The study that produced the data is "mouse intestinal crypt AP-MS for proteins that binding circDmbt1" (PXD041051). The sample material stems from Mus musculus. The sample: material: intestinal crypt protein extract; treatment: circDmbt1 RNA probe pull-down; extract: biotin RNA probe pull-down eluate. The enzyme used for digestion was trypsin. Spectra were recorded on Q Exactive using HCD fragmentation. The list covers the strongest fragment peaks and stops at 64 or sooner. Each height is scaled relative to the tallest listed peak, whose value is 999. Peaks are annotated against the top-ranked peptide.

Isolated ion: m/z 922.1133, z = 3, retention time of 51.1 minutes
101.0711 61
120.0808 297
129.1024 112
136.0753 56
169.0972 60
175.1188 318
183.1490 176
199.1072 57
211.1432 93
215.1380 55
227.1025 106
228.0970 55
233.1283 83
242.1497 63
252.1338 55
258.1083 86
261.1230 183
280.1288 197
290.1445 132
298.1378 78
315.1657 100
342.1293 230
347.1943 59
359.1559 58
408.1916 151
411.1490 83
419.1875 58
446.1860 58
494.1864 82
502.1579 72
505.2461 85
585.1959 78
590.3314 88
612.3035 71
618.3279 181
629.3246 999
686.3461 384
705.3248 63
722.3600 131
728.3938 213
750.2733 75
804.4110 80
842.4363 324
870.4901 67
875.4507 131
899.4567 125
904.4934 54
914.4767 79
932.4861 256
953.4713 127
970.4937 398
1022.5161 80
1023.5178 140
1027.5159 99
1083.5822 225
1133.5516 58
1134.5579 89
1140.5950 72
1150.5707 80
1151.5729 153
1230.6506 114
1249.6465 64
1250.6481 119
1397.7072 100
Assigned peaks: 175.12 = y1, 290.14 = y2, 419.19 = y3, 629.32 = y5, 728.39 = y6, 842.44 = y7, 970.49 = y8, 1083.58 = y9, 1230.65 = y10, 315.17 = b2, 932.49 = b7, 612.30 = y5-NH3, 953.47 = y8-NH3, 298.14 = b2-NH3, 705.32 = b5-NH3, 914.48 = b7-H2O, 904.49 = a7, 183.15 = internal PI-CO, 199.11 = internal PE-CO, 211.14 = internal PI, 227.10 = internal PE, 233.13 = internal PY-CO, 242.15 = internal IQ, 261.12 = internal PY, 342.13 = internal PED, 408.19 = internal PYF, 502.16 = internal PEDC[Carbamidomethyl], 505.25 = internal PYFP, 618.33 = internal PYFPI, 750.27 = internal PEDC[Carbamidomethyl]TF, 101.07 = immonium Q, 120.08 = immonium F, 136.08 = immonium Y
Leading candidate: [Carbamidomethyl]-EKPYFPIPEDC[Carbamidomethyl]TFIQNVPLEDR (confidence 0.65); or E[Carbamidomethyl]KPYFPIPEDC[Carbamidomethyl]TFIQNVPLEDR (confidence 0.05)